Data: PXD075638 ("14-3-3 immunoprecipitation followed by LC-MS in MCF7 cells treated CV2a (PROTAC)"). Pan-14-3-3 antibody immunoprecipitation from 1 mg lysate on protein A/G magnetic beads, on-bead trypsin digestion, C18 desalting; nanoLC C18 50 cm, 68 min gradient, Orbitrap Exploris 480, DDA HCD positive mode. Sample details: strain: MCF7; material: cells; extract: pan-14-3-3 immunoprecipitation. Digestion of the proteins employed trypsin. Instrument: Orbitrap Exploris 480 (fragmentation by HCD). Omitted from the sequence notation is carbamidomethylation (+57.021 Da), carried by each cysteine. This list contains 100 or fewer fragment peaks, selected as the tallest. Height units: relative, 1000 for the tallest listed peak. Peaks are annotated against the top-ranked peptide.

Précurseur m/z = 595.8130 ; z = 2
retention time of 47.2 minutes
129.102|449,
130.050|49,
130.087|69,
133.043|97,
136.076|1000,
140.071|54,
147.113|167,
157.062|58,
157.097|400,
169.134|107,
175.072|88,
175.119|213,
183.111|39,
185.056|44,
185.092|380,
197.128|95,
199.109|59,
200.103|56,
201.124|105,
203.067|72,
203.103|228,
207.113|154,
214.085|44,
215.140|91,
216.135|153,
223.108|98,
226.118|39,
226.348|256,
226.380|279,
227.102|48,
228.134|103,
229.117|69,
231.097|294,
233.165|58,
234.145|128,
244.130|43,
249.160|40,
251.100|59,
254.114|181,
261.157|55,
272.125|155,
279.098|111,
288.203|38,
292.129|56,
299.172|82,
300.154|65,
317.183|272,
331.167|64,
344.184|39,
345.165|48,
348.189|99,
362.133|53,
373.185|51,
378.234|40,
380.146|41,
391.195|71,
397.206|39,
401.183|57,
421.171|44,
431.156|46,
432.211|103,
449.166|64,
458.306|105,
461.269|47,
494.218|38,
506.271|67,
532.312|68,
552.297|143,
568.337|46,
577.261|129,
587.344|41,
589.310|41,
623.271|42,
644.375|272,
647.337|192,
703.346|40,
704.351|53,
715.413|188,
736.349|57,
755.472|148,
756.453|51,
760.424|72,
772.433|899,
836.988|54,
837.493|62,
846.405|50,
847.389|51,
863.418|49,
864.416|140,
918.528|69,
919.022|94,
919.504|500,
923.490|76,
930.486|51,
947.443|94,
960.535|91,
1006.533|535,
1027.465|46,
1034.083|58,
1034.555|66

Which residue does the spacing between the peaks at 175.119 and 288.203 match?
Here the gap is 113.084, a match for leucine or isoleucine (L/I) with its residue mass of 113.084.

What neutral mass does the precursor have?
1189.611 Da [(m/z − 1.00728) × 2].

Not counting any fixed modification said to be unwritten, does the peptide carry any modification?
Negative.

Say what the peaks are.
- 157.097: a2
- 175.119: y1
- 185.092: b2
- 244.130: a3
- 254.114: b3-H2O
- 272.125: b3
- 288.203: y2
- 292.129: int SFG
- 300.154: int EGL
- 401.183: b4-H2O
- 458.306: y4
- 552.297: y11(2+)
- 644.375: y6
- 715.413: y7
- 772.433: y8
- 919.504: y9
- 1006.533: y10

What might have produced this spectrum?
SPSFGAGEGLLR
Reliability: 99%
Probable co-eluting peptide: YSDKELQYIDAISNK, charge 3, m/z 596.30; its peaks: y1 147.113, y2 261.157, y3 348.189, y4 461.269, y5 532.312, b5 623.271, y6 647.337, b6 736.349, y7 760.424, b7 864.416, y8 923.490